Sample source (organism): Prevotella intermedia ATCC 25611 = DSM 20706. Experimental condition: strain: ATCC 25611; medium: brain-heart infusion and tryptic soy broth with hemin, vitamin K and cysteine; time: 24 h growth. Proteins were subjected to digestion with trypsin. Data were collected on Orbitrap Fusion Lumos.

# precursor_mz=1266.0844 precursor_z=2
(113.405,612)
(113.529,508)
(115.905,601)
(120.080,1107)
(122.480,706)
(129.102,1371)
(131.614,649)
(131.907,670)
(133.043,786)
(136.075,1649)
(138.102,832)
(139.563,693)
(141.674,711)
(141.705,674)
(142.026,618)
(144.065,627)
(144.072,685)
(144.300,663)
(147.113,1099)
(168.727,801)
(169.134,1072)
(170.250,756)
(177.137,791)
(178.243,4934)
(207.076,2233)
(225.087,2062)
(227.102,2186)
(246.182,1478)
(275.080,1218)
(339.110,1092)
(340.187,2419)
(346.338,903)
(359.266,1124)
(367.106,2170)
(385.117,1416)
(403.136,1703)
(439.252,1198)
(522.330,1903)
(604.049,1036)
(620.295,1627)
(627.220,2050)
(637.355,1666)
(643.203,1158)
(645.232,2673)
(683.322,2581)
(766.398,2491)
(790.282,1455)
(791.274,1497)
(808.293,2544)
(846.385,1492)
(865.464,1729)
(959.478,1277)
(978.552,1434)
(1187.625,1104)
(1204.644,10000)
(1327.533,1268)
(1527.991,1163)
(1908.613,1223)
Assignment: (+42.01)-EAC(+57.02)NQYYENIPEIVEDYLVK
Posterior probability: 0.80
Observed mass: 2530.154 Da
Fragment ions: y1-H2O at 129.102, immonium C(cam) at 133.043, immonium Y at 136.075, a1 at 144.065, y1 at 147.113, b2-H2O at 225.087, int(PE) at 227.102, y2 at 246.182, int(C(+57.02)N) at 275.080, int(IPE) at 340.187, y3 at 359.266, b3-H2O at 385.117, int(C(+57.02)NQ) at 403.136, int(PEIV) at 439.252, y4 at 522.330, b5-H2O at 627.220, y5 at 637.355, b5 at 645.232, int(PEIVED) at 683.322, y6 at 766.398, b6-H2O at 790.282, b6-NH3 at 791.274, b6 at 808.293, y7 at 865.464, y8 at 978.552, y10-NH3 at 1187.625, y10 at 1204.644, b10 at 1327.533